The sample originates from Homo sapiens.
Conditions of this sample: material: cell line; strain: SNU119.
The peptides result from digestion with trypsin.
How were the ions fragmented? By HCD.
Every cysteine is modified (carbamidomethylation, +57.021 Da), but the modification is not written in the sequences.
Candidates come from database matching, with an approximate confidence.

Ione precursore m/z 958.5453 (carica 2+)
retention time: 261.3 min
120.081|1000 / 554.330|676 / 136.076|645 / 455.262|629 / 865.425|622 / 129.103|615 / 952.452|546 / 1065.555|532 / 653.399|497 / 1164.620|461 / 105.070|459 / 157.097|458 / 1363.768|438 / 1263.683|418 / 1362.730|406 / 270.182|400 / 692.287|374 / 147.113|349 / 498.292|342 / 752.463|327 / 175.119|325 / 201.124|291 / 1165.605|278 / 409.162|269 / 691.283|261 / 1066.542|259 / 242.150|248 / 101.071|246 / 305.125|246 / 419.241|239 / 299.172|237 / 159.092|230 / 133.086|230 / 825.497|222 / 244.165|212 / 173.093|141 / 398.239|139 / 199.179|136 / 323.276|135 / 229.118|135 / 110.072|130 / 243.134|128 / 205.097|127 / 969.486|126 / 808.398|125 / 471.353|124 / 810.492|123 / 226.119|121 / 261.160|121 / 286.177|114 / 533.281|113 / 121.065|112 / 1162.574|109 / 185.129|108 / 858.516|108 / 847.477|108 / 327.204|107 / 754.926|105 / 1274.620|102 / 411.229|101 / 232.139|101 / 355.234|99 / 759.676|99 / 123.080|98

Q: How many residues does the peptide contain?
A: 17 residues long.

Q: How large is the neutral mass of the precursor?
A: Neutral mass: 1915.076 Da; formula: (m/z − 1.00728) × 2.

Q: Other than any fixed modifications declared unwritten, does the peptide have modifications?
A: Yes, as follows: carbamylation on the N-terminus.

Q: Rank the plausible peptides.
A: (carb)-ILQGVVVVLSGFQNPFR
Probability: 0.99

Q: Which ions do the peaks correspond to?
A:
101.07  Imm-Q
120.08  Imm-F
129.10  a1
157.10  b1
175.12  y1
201.12  internal LS
205.10  internal GF
242.15  internal LQ
270.18  b2
299.17  internal LQG
355.23  internal GVVV
398.24  b3
419.24  y3
455.26  b4
533.28  y4
554.33  b5
653.40  b6
752.46  b7
808.40  y6
865.43  y7
952.45  y8
1065.56  y9
1164.62  y10
1263.68  y11
1362.73  y12

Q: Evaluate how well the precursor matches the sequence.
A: The calculated m/z equals 958.5413; accordingly, the error equals +4.2 ppm.

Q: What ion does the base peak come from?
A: m/z 120.081 is due to Imm-F, that is, the immonium ion of phenylalanine.

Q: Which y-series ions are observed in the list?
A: y1, y3, y4, y6, y7, y8, y9, y10, y11 and y12.